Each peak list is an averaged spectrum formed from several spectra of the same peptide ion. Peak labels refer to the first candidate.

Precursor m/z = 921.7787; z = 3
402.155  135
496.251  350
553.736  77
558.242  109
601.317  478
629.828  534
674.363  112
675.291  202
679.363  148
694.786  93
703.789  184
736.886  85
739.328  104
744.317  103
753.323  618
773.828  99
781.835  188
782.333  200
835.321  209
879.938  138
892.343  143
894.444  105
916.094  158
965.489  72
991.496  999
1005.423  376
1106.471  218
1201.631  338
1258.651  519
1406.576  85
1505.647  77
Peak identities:
y6: 674.363
y8 +GY: 894.444
y9 +P: 991.496
y9++: 496.251
y11 +PL: 1201.631
y11++: 601.317
y12 +G: 1258.651
y12++: 629.828
y13++ +V: 679.363
y17++: 879.938
b6: 675.291
b7 +C(cam): 835.321
b8 +G: 892.343
b9 +L: 1005.423
b10 +T: 1106.471
b13 +GEN: 1406.576
b14 +V: 1505.647
p-NH3+++: 916.094
internal TGEN: 402.155
Interpretation: M(ox)ALDDLC(cam)GLTGENVGPLPGYIEDAVK - good
Modifications: oxidation on M1 and carbamidomethylation on C7

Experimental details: The sample was obtained from Zea mays. Ions fragmented via CID.